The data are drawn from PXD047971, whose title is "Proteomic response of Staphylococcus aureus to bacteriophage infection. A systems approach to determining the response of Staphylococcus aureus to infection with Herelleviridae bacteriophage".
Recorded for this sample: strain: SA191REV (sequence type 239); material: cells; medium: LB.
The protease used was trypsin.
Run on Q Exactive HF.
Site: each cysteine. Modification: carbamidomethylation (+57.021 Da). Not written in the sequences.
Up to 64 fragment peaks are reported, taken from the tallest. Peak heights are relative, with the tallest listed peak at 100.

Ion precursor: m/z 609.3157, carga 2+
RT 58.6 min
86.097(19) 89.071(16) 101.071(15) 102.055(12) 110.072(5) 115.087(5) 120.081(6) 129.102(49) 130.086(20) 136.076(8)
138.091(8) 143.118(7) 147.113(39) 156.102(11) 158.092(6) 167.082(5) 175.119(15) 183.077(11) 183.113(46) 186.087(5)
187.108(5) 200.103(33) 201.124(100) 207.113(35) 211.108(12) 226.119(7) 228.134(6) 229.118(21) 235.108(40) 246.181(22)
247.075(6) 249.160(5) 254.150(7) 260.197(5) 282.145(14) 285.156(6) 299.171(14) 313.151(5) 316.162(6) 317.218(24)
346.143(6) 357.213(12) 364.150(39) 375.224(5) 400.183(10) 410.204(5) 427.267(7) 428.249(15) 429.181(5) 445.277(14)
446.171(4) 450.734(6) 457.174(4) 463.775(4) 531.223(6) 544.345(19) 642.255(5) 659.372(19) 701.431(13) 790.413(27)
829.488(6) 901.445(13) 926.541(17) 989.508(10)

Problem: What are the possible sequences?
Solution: EVAQMDVQGIK (prob. 0.99)

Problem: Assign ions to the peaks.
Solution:
* 86.097 = imm L/I
* 101.071 = imm Q
* 102.055 = a1
* 129.102 = y1-H2O
* 130.086 = y1-NH3
* 147.113 = y1
* 158.092 = int. QG-CO
* 186.087 = int. QG
* 200.103 = int. AQ
* 201.124 = a2
* 211.108 = b2-H2O
* 228.134 = int. VQ
* 229.118 = b2
* 247.075 = int. MD
* 260.197 = y2
* 282.145 = b3-H2O
* 285.156 = int. VQG
* 299.171 = int. VAQ
* 317.218 = y3
* 346.143 = int. MDV
* 400.183 = int. DVQG
* 410.204 = b4-H2O
* 427.267 = y4-H2O
* 428.249 = y4-NH3
* 445.277 = y4
* 446.171 = int. AQMD
* 450.734 = y8-H2O²⁺
* 544.345 = y5
* 659.372 = y6
* 790.413 = y7
* 901.445 = y8-NH3
* 989.508 = y9

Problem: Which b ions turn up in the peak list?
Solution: b2.

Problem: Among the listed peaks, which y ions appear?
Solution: y1, y2, y3, y4, y5, y6, y7 and y9.

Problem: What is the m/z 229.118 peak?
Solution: The peak at m/z 229.118 is the ion b2, which here means the first 2 residues (EV), charge 1+.

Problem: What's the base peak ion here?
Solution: Peak m/z 201.124 -> a2: the first 2 residues (EV), charge 1+, minus CO.